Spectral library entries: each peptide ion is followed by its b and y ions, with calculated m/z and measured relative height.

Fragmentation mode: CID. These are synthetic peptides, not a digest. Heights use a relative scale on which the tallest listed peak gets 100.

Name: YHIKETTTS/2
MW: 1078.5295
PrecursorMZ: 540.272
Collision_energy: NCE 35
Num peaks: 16
207.098 10 y2+
301.130 95 b2+
308.145 2 y3+
386.703 3 b6++
409.193 1 y4+
414.214 40 b3+
437.227 6 b7++
458.740 48 y8++
487.751 38 b8++
666.330 33 y6+
671.351 4 b5+
772.399 9 b6+
779.415 100 y7+
873.446 13 b7+
916.473 1 y8+
974.494 2 b8+

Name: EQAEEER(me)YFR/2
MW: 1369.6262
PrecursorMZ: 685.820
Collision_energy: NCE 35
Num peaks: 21
258.108 5 b2+
322.187 7 y2+
329.146 6 b3+
392.709 47 y5++
457.230 47 y6++
458.188 5 b4+
485.251 36 y3+
521.751 9 y7++
525.230 3 b8++
557.270 23 y8++
587.231 9 b5+
621.299 100 y9++
655.367 60 y4+
716.273 2 b6+
784.410 28 y5+
886.390 7 b7+
913.453 3 y6+
1042.495 1 y7+
1049.453 5 b8+
1113.532 2 y8+
1196.522 33 b9+

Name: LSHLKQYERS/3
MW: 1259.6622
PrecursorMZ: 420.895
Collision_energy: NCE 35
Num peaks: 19
201.123 4 b2+
262.151 2 y2+
290.184 2 b5++
338.182 8 b3+
341.661 2 y5++
354.214 100 b6++
391.194 4 y3+
405.709 10 y6++
435.745 1 b7++
451.266 4 b4+
462.251 19 y7++
500.267 2 b8++
530.780 32 y8++
554.257 10 y4+
574.296 37 y9++
578.317 1 b9++
579.361 14 b5+
682.315 3 y5+
810.410 2 y6+

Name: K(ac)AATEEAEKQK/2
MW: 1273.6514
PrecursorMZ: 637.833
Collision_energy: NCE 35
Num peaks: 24
242.150 25 b2+
275.171 12 y2+
313.187 41 b3+
403.266 30 y3+
414.235 8 b4+
431.219 2 y7++
481.743 2 y8++
500.751 2 b9++
517.262 30 y9++
532.309 16 y4+
543.277 6 b5+
552.780 12 y10++
564.780 9 b10++
603.346 29 y5+
672.320 6 b6+
732.389 34 y6+
743.357 6 b7+
861.431 39 y7+
872.400 23 b8+
962.479 62 y8+
1000.495 16 b9+
1033.516 100 y9+
1104.553 13 y10+
1128.553 22 b10+

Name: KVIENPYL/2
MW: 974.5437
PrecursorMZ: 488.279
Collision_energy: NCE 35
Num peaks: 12
228.171 5 b2+
295.165 10 y2+
341.255 64 b3+
392.218 64 y3+
422.732 86 b7++
470.297 38 b4+
506.261 36 y4+
584.340 74 b5+
635.304 17 y5+
681.393 48 b6+
748.388 10 y6+
844.456 100 b7+

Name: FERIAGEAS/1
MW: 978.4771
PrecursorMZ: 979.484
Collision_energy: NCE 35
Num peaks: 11
277.118 1 b2+
433.219 14 b3+
434.188 2 y5+
546.303 5 b4+
547.272 2 y6+
617.341 5 b5+
674.362 13 b6+
703.373 62 y7+
803.405 100 b7+
832.416 5 y8+
874.442 45 b8+

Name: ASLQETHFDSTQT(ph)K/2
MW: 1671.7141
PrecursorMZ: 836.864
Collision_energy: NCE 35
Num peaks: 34
272.160 2 b3+
328.127 6 y2+
384.188 2 b7++
400.219 9 b4+
453.684 2 y7++
456.185 8 y3+
457.722 4 b8++
515.235 20 b9++
522.213 18 y8++
529.262 14 b5+
557.233 20 y4+
558.751 5 b10++
572.737 2 y9++
609.275 6 b11++
630.309 19 b6+
637.258 3 y10++
644.265 85 y5+
673.305 2 b12++
701.288 6 y11++
757.830 25 y12++
759.292 21 y6+
763.812 5 b13++
767.368 23 b7+
801.346 17 y13++
906.360 25 y7+
914.437 26 b8+
1029.464 100 b9+
1043.419 27 y8+
1116.496 10 b10+
1144.467 25 y9+
1217.543 7 b11+
1273.510 9 y10+
1345.602 20 b12+
1526.616 3 b13+